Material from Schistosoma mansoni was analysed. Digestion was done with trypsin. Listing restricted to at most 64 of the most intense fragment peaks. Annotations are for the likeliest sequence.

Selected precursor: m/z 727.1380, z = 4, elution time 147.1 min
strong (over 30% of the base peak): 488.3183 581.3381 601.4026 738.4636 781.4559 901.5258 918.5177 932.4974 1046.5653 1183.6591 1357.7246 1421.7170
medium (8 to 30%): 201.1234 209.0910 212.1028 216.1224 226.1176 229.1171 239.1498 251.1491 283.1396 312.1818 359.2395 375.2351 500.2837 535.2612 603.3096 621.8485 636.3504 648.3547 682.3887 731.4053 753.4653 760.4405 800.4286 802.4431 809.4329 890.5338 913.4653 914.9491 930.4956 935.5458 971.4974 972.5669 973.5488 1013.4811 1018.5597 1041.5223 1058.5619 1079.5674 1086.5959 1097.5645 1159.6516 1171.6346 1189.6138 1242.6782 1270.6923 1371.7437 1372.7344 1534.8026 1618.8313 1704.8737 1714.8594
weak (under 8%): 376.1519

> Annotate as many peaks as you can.
mz,ion
375.2351,y3 +VTR
488.3183,y4 +I
601.4026,y5 +L
738.4636,y6 +H
901.5258,y7 +Y
972.5669,y8 +A
1086.5959,y9 +N
1183.6591,y10 +P
1270.6923,y11 +S
1371.7437,y12 +T
800.4286,y14++ +DL
930.4956,y16++ +LM(ox)
581.3381,b5
682.3887,b6 +T
781.4559,b7 +V
918.5177,b8 +H
1046.5653,b9 +Q
1159.6516,b10 +L
1421.7170,b12 +M(ox)D
1534.8026,b13 +L
239.1498,b2-NH3
1357.7246,b12-CH4SO
1618.8313,b14-NH3
809.4329,b14-H2O++
1704.8737,b15-H2O
753.4653,a7
201.1234,internal TV
212.1028,internal PN
229.1171,internal LD
251.1491,internal HL
283.1396,internal PNA
376.1519,internal LM(ox)D

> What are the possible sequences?
VRPLDTVHQLM(ox)DLTSPNAYHLIVTR
Confidence: confident, 99%

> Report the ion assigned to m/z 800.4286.
m/z 800.4286 is due to y14++, that is, the last 14 residues (DLTSPNAYHLIVTR), charge 2+.

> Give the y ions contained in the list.
y3, y4, y5, y6, y7, y8, y9, y10, y11, y12, y14 and y16.

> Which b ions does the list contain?
b5, b6, b7, b8, b9, b10, b12 and b13.